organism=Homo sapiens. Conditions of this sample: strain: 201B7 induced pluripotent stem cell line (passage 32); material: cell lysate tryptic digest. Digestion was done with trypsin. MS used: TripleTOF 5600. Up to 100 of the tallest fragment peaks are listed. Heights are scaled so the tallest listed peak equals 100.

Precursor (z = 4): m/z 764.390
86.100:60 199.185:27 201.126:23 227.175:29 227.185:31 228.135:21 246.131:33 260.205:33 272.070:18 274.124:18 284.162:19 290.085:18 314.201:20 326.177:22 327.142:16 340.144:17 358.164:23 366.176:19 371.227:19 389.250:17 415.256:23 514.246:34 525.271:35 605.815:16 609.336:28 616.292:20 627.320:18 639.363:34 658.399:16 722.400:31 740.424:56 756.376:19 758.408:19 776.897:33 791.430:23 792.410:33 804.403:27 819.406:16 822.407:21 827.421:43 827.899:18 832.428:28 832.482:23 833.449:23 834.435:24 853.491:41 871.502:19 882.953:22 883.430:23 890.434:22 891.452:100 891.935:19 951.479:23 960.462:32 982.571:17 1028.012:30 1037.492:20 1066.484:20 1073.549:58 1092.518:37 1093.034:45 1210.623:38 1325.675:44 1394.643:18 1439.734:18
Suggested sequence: ILSLTETIEC(+57.02)LQTNIDHLQSQVEELK (probable)
Elemental formula: C131H220N34O47S
Theoretical neutral mass: 3053.5591 Da
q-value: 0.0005
Protein: Cerebellar degeneration-related protein 2 (CDR2, Q01850)
Protein positions: 112-137
Measured neutral mass: 3053.531 Da
Order not shown by the fragments: L4-I8, C10-L11, N14-I15, H17-Q19, S20-K26
Peak annotations: 832.43 y7+, 1210.62 y10+ +HLQ, 605.82 y10++, 1325.68 y11+ +D, 776.90 y13++ +NI, 827.42 y14++ +T, 891.45 y15++ +Q, 1028.01 y17++ +C(+57.02)L, 1092.52 y18++ +E, 227.18 b2+ +IL, 314.20 b3+ +S, 871.50 b8+, 371.23 y3-H2O+, 882.95 y15-NH3++, 639.36 b6-H2O+, 740.42 b7-H2O+, 853.49 b8-H2O+, 366.18 int IDH, 415.26 int LSLT